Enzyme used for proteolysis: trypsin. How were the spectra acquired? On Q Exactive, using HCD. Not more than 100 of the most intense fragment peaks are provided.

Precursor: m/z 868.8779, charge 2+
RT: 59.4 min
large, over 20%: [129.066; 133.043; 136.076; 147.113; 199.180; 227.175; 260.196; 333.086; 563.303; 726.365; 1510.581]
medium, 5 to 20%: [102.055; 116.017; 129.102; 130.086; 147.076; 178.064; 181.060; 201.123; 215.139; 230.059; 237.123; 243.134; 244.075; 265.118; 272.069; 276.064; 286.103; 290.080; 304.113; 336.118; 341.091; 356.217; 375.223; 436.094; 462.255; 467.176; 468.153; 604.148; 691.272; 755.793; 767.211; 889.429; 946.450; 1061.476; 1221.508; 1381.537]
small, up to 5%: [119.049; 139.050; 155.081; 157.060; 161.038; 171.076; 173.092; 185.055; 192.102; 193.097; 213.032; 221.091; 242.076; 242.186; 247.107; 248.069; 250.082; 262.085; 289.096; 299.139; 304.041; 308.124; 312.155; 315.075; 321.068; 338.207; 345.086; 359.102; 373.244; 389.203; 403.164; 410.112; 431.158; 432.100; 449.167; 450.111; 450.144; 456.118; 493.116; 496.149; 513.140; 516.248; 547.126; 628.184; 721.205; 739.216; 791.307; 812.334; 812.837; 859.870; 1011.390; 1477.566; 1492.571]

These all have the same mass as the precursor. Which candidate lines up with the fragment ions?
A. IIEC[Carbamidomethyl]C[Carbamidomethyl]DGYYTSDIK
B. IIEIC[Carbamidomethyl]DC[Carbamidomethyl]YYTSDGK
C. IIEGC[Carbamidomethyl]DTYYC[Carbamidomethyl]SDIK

IIEC[Carbamidomethyl]C[Carbamidomethyl]DGYYTSDIK, listed as A.

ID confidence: almost certain
Fragment matches:
- a2, 199.180
- imm Y, 136.076
- b2, 227.175
- imm C(cam), 133.043
- y2, 260.196
- y1, 147.113
- y6, 726.365
- int. C[Carbamidomethyl]DG, 333.086
- y5, 563.303
- y12, 1510.581
- y8, 946.450
- y4, 462.255
- y11, 1381.537
- y10, 1221.508
- y1-17, 130.086
- y9, 1061.476
- y1-18, 129.102
- int. EC[Carbamidomethyl]-18, 272.069
- int. TSD, 304.113
- int. C[Carbamidomethyl]D, 276.064
- y12^2, 755.793
- y11^2, 691.272
- b3, 356.217
- int. YT, 265.118
- int. EC[Carbamidomethyl], 290.080
- int. IE, 243.134
- y3, 375.223
- int. TSD-18, 286.103
- y7, 889.429
- int. C[Carbamidomethyl]C[Carbamidomethyl]D, 436.094
- int. YT-28, 237.123
- int. DGY, 336.118
- int. YTSD, 467.176
- int. IE-28, 215.139
- imm E, 102.055
- int. C[Carbamidomethyl]C[Carbamidomethyl], 321.068
- int. YT-18, 247.107
- y13^2 isotope, 812.837
- int. EC[Carbamidomethyl]C[Carbamidomethyl]-18, 432.100
- int. C[Carbamidomethyl]DGY, 496.149
- int. GY-28, 193.097
- y12-18, 1492.571
- int. C[Carbamidomethyl]C[Carbamidomethyl]DG, 493.116
- int. IEC[Carbamidomethyl], 403.164
- y2-18, 242.186
- b4, 516.248
- int. EC[Carbamidomethyl]-28, 262.085
- y13^2, 812.334
- b6, 791.307
- b8, 1011.390
- int. GY, 221.091
- b12, 1477.566
- int. C[Carbamidomethyl]D-28, 248.069
- int. EC[Carbamidomethyl]C[Carbamidomethyl], 450.111
- b3-18, 338.207
- p-18^2, 859.870